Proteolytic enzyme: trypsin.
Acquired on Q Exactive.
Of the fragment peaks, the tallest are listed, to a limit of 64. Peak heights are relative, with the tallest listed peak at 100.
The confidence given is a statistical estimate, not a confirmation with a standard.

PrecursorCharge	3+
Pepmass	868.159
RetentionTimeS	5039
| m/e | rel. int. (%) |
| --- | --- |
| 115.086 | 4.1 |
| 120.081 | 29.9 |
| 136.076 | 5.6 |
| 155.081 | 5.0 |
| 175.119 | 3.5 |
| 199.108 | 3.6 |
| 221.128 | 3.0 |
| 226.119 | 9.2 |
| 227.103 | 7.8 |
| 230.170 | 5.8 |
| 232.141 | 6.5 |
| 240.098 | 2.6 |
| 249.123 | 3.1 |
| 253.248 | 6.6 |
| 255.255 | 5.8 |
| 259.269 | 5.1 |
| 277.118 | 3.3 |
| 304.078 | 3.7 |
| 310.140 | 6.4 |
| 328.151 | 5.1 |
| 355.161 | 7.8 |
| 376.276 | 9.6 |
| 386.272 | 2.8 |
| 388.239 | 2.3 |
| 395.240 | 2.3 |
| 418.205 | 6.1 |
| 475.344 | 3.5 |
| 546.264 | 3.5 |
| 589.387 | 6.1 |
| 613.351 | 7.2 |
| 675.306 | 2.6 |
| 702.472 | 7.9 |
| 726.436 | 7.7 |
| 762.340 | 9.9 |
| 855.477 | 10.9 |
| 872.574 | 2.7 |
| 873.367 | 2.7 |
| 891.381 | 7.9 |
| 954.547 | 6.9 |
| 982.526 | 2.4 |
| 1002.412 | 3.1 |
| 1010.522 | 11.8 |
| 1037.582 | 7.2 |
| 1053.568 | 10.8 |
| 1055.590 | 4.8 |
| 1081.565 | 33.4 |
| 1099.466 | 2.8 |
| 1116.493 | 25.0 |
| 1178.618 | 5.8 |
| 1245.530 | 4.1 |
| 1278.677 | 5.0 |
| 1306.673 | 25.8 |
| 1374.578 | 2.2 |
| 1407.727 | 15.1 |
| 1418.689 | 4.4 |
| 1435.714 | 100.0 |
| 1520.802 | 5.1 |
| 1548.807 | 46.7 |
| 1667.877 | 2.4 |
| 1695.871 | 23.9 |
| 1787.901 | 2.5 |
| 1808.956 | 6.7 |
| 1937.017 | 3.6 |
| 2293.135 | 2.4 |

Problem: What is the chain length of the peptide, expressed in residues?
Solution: Peptide length = 20 residues.

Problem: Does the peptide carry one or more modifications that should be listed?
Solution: Yes. Modification list: a TMT 6/10/11-plex tag on the N-terminus and a TMT 6/10/11-plex tag on K20.

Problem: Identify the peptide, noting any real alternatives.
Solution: [+229.1629]-GTPQIEVTFEVDANGILNVK[+229.1629]
Estimated confidence: confident
Other candidates: n/a

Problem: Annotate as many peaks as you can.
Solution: 376.276 [y1 +K[+229.1629]], 475.344 [y2 +V], 589.387 [y3 +N], 702.472 [y4 +L], 872.574 [y6 +GI], 388.239 [b2 +[+229.1629]-GT], 613.351 [b4 +PQ], 726.436 [b5 +I], 855.477 [b6 +E], 954.547 [b7 +V], 1055.590 [b8 +T], 1787.901 [b15], 1037.582 [b8-H2O], 120.081 [imm F], 230.170 [tag ion]

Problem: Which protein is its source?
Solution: Luminal-binding protein 4 (KIW84_070677, A0A9D4ZUW7, Pisum sativum), residues 561 to 580; it is shared, with other genes numbering 1.

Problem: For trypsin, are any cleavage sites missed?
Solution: None.

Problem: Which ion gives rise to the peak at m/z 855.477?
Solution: Identity of m/z 855.477: b6 - the first 6 residues (GTPQIE), charge 1+.

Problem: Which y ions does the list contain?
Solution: y1, y2, y3, y4 and y6.